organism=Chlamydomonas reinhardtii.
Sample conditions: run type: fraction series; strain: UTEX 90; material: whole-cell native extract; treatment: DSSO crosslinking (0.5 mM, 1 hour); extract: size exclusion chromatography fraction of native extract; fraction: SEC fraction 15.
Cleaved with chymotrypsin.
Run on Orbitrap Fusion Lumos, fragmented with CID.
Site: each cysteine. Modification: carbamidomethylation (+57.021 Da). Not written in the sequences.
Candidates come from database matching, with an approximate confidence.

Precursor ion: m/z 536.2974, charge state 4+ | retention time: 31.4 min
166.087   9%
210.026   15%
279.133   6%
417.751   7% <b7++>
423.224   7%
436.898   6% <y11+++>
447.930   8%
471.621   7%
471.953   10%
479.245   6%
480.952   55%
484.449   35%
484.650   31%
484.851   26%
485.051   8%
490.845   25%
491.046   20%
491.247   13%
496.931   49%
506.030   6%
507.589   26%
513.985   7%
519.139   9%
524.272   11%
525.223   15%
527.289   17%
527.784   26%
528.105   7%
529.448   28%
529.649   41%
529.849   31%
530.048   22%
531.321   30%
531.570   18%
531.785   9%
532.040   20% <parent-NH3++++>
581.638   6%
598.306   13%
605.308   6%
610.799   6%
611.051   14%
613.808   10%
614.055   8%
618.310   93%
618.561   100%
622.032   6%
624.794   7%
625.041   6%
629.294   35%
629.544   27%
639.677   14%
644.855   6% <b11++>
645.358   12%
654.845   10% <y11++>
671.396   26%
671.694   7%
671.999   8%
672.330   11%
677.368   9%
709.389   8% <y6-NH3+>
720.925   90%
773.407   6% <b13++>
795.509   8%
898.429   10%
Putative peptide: IIRSINHPEEVQETVHKL, probability 60%